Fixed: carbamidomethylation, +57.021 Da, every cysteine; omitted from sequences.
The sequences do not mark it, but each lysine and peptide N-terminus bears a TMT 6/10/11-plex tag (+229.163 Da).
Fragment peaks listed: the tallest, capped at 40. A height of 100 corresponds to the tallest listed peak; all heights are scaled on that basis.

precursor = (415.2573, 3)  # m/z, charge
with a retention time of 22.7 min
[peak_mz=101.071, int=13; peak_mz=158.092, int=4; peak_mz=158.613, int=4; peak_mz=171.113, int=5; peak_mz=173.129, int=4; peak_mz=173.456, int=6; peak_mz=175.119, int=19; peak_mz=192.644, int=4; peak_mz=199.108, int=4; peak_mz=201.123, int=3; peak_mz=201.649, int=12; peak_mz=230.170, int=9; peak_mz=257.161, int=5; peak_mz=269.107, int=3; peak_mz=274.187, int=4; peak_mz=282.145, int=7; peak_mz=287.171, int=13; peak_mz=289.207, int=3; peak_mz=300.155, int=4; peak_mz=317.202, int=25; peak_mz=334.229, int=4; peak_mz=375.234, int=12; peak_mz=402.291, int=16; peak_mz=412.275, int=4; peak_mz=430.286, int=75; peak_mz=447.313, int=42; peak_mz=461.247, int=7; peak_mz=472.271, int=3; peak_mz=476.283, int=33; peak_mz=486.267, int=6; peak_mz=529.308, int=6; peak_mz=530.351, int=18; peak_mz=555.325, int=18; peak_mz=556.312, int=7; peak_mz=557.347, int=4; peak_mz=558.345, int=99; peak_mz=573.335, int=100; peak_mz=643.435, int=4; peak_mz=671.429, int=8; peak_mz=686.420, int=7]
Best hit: SIQLPTTVR - 99%
Modifications: only the fixed ones
Molecular formula: C52[13C]4H99N14[15N]O16
Source protein: Aminopeptidase N (ANPEP, P15144)
Protein's organism: Homo sapiens
Order not fixed by the main ion series: none
Annotated peaks:
[peak_mz=101.071, int=13, ion=immonium Q; peak_mz=158.092, int=4, ion=y1-NH3+; peak_mz=158.613, int=4, ion=unknown; peak_mz=171.113, int=5, ion=PT-CO internal; peak_mz=173.129, int=4, ion=TV-CO internal; peak_mz=173.456, int=6, ion=unknown; peak_mz=175.119, int=19, ion=y1+; peak_mz=192.644, int=4, ion=unknown; peak_mz=199.108, int=4, ion=PT internal; peak_mz=201.123, int=3, ion=TV internal; peak_mz=201.649, int=12, ion=unknown; peak_mz=230.170, int=9, ion=whole tag; peak_mz=257.161, int=5, ion=y2-NH3+; peak_mz=269.107, int=3, ion=unknown; peak_mz=274.187, int=4, ion=y2+; peak_mz=282.145, int=7, ion=PTT-H2O internal; peak_mz=287.171, int=13, ion=y5++; peak_mz=289.207, int=3, ion=a1+; peak_mz=300.155, int=4, ion=PTT internal; peak_mz=317.202, int=25, ion=b1+; peak_mz=334.229, int=4, ion=unknown; peak_mz=375.234, int=12, ion=y3+; peak_mz=402.291, int=16, ion=a2+; peak_mz=412.275, int=4, ion=b2-H2O+; peak_mz=430.286, int=75, ion=b2+; peak_mz=447.313, int=42, ion=unknown; peak_mz=461.247, int=7, ion=unknown; peak_mz=472.271, int=3, ion=unknown; peak_mz=476.283, int=33, ion=y4+; peak_mz=486.267, int=6, ion=unknown; peak_mz=529.308, int=6, ion=unknown; peak_mz=530.351, int=18, ion=a3+; peak_mz=555.325, int=18, ion=y5-H2O+; peak_mz=556.312, int=7, ion=y5-NH3+; peak_mz=557.347, int=4, ion=unknown; peak_mz=558.345, int=99, ion=b3+; peak_mz=573.335, int=100, ion=y5+; peak_mz=643.435, int=4, ion=a4+; peak_mz=671.429, int=8, ion=b4+; peak_mz=686.420, int=7, ion=y6+]

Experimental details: The sample was obtained from Homo sapiens. Experimental condition: material: sperm from semen; clinical group: normal. Enzyme used for proteolysis: trypsin. Instrument and fragmentation method: Orbitrap Fusion, HCD.